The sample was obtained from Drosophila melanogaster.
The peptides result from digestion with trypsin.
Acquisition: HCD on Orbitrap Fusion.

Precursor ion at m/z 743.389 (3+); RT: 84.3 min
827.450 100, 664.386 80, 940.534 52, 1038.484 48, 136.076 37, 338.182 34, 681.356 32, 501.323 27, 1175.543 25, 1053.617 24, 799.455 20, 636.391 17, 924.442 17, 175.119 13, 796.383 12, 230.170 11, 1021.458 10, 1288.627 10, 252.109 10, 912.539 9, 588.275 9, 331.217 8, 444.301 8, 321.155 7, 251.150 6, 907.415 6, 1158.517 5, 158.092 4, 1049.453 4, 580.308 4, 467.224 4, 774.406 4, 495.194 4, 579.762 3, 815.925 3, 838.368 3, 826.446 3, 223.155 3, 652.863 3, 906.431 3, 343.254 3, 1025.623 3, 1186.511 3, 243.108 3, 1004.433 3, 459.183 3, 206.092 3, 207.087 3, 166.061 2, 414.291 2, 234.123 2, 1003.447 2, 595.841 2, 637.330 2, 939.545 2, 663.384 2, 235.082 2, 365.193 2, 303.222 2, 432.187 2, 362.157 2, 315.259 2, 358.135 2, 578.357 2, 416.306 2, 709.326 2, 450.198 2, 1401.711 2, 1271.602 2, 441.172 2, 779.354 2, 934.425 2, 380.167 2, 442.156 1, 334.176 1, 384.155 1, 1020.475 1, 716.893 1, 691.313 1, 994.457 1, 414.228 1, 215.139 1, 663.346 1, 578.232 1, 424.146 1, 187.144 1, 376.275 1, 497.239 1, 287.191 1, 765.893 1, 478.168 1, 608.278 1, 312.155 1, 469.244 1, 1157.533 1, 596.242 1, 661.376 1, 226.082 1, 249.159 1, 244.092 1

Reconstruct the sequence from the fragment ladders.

For precursor m/z 743.389 and charge 3+: neutral mass 2227.145 Da.

y ladder from the C-terminus, baseline water + proton = 19.018:
y1 175.119: +156.101 = R
y2 338.182: +163.063 = Y
y3 467.224: +129.042 = E
y4 580.308: +113.084 = L/I
y5 681.356: +101.048 = T
y6 796.383: +115.027 = D
y7 924.442: +128.059 = Q
y8 1038.484: +114.042 = N
y9 1175.543: +137.059 = H
y10 1288.627: +113.084 = L/I
y11 1401.711: +113.084 = L/I
Remaining mass between the last y ion and MH+: 826.44 = a gap (residues unknown)

b-ion series, N-terminus onward, starting at 1.007 (a proton):
b1 331.217: +330.210 = T with the terminal +229.16
b2 444.301: +113.084 = L/I
b3 501.323: +57.022 = G
b4 664.386: +163.063 = Y
b5 827.450: +163.064 = Y
b6 940.534: +113.084 = L/I
b7 1053.617: +113.083 = L/I

(tmt)-TLGYYILHNQDTLEYR is the matched peptide, and its calculated mass is 2227.148 Da. The masses do not tell L from I, so that choice is not read from the ladders.

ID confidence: near certain
Identified fragments: {"b5": 827.450, "b4": 664.386, "b6": 940.534, "y8": 1038.484, "Y immonium": 136.076, "y2": 338.182, "y5": 681.356, "b3": 501.323, "y9": 1175.543, "b7": 1053.617, "a5": 799.455, "a4": 636.391, "y7": 924.442, "y1": 175.119, "y6": 796.383, "cleaved tag": 230.170, "y8-NH3": 1021.458, "y10": 1288.627, "HN internal": 252.109, "a6": 912.539, "y9^2+": 588.275, "b1": 331.217, "b2": 444.301, "y2-NH3": 321.155, "LH internal": 251.150, "y7-NH3": 907.415, "y9-NH3": 1158.517, "y1-NH3": 158.092, "y4": 580.308, "y3": 467.224, "b11^2+": 774.406, "HNQD internal": 495.194, "y9-NH3^2+": 579.762, "b12-H2O^2+": 815.925, "LH-CO internal": 223.155, "b9^2+": 652.863, "y7-H2O": 906.431, "a7": 1025.623, "NQ internal": 243.108, "NQDT internal": 459.183, "b8^2+": 595.841, "LHN internal": 365.193, "a1": 303.222, "NQD internal": 358.135, "a2": 416.306, "y3-NH3": 450.198, "y11": 1401.711, "y10-NH3": 1271.602, "y6-NH3": 779.354, "HNQ internal": 380.167, "LGY internal": 334.176, "GYY internal": 384.155, "y8-H2O": 1020.475, "b10^2+": 716.893, "TL internal": 215.139, "y5-H2O": 663.346, "TL-CO internal": 187.144, "LGYY internal": 497.239, "b11-NH3^2+": 765.893, "y9-H2O": 1157.533, "QD internal": 244.092}